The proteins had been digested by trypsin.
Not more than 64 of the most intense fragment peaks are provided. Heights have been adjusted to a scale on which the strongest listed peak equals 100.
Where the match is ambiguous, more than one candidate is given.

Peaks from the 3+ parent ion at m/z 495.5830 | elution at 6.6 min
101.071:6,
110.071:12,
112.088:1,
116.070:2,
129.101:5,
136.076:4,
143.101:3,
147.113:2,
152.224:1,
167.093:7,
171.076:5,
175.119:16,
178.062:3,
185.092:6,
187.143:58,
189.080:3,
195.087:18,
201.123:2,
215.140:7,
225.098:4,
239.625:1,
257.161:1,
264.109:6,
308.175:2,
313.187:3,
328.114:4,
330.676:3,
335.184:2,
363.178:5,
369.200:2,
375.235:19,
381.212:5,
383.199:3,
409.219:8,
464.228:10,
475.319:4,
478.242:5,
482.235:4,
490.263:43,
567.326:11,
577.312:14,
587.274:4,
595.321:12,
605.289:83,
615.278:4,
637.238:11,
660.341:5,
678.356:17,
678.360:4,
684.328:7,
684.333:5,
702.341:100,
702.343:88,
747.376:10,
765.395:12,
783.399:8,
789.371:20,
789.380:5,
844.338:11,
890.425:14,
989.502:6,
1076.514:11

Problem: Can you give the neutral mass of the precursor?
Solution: Evaluating 3 × (m/z − 1.00728) gives 1483.727 Da.

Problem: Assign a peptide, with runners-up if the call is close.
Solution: TIGHSVTSPDDTVR
Confidence: high, 99%

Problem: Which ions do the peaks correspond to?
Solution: {"immonium H": 110.071, "immonium R-NH3": 112.088, "int. GH-CO": 167.093, "y1": 175.119, "int. SP": 185.092, "a2": 187.143, "int. GH": 195.087, "int. VT": 201.123, "b2": 215.140, "int. HS": 225.098, "b5-H2O(2+)": 239.625, "y2-NH3": 257.161, "int. PDD": 328.114, "y3": 375.235, "b8-H2O(2+)": 383.199, "b4": 409.219, "b5-H2O": 478.242, "y4": 490.263, "a6": 567.326, "b6-H2O": 577.312, "y5-H2O": 587.274, "b6": 595.321, "y5": 605.289, "b7-H2O": 678.356, "y6-H2O": 684.333, "y6": 702.341, "b8-H2O": 765.395, "b8": 783.399, "y7": 789.371, "y8": 890.425, "y10": 1076.514}